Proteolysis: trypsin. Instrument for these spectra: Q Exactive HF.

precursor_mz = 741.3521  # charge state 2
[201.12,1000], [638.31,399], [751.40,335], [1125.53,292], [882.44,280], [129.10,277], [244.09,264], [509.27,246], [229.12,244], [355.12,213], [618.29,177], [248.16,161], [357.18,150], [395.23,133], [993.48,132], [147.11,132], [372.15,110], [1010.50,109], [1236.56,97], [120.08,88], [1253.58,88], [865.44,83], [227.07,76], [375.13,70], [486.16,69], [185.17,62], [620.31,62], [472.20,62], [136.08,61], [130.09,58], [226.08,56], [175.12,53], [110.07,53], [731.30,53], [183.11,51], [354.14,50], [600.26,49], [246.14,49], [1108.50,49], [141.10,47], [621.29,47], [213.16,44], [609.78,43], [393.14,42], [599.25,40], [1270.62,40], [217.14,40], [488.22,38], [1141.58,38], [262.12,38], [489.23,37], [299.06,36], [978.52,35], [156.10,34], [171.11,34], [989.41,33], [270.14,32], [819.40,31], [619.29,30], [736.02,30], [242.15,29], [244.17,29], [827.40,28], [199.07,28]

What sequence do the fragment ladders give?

Precursor m/z = 741.3521, charge = 2+, neutral mass = 1480.690 Da.

y series, read from the C-terminus, beginning at water plus a proton (19.018):
y1 147.11: +128.09 = K
y2 248.16: +101.05 = T
y3 395.23: +147.07 = F
y4 509.27: +114.04 = N
y5 638.31: +129.04 = E
y6 751.40: +113.09 = L/I
y7 882.44: +131.04 = M
y8 1010.50: +128.06 = Q
y9 1125.53: +115.03 = D
y10 1253.58: +128.05 = Q
Subtracting the last y ion from MH+: 228.12 = a gap that may be D + L/I, or E + V (this step gives no order)

Starting from a proton (1.007), the b series reads from the N-terminus:
b2 229.12: +228.11 = a gap that may be D + L/I, or E + V, or M + P (this step gives no order)
b3 357.18: +128.06 = Q
b4 472.20: +115.02 = D
b5 600.26: +128.06 = Q
b6 731.30: +131.04 = M

Together the steps give [228.11]QDQMLENFTK, with each open stretch written as its mass. L stands for leucine or isoleucine, which have the same mass.

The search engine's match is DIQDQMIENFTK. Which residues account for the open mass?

DI accounts for the 228.11 gap (calc. 228.111).
Its calculated mass is 1480.687 Da, and the precursor gives 1480.690.

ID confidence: 0.99
Peak labels: 147.11: y1, 248.16: y2, 395.23: y3, 509.27: y4, 638.31: y5, 751.40: y6, 882.44: y7, 1010.50: y8, 1125.53: y9, 1253.58: y10, 229.12: b2, 357.18: b3, 472.20: b4, 600.26: b5, 731.30: b6, 129.10: y1-H2O, 130.09: y1-NH3, 620.31: y5-H2O, 621.29: y5-NH3, 993.48: y8-NH3, 1108.50: y9-NH3, 1236.56: y10-NH3, 618.29: y10-H2O 2+, 201.12: a2, 242.15: internal IQ, 244.09: internal QD, 262.12: internal NF, 372.15: internal QDQ, 375.13: internal DQM, 488.22: internal DQMI, 120.08: imm. F